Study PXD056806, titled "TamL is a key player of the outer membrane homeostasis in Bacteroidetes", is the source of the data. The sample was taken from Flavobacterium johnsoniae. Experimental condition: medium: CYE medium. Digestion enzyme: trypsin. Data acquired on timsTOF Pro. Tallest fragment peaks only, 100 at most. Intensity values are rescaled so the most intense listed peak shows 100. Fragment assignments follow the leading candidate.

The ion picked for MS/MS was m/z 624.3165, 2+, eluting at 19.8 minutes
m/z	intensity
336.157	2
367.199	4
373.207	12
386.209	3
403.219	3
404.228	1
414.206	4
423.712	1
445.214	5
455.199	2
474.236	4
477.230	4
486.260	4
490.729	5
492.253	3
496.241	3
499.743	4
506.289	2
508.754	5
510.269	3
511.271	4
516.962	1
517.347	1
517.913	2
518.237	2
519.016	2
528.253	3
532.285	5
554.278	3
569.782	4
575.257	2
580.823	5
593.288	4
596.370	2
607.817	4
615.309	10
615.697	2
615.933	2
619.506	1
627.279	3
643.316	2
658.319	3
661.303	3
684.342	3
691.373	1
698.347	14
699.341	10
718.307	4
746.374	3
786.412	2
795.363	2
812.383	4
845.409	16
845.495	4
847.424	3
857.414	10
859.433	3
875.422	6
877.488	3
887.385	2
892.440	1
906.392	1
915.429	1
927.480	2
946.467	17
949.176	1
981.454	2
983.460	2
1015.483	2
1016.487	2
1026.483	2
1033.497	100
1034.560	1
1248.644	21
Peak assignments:
373.207	y3
510.269	y4
698.347	y6
845.409	y7
946.467	y8
1033.497	y9
403.219	b4
875.422	b8
492.253	y4-18
414.206	y7-18^2+
1015.483	y9-18
1016.487	y9-17
532.285	b5-18
857.414	b8-18
615.309	precursor-18^2+
336.157	int STF
Proposed peptide: TLSTFSTHPEK [0.99]
Theoretical neutral mass: 1246.6194 Da
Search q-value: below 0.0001
Source protein: Pimeloyl-ACP methyl ester carboxylesterase (SAMN05444388_10690, A0A1M5PX51)
Organism: Flavobacterium johnsoniae
Residues whose order the peaks leave open: T1-L2, S6-T7, P9-K11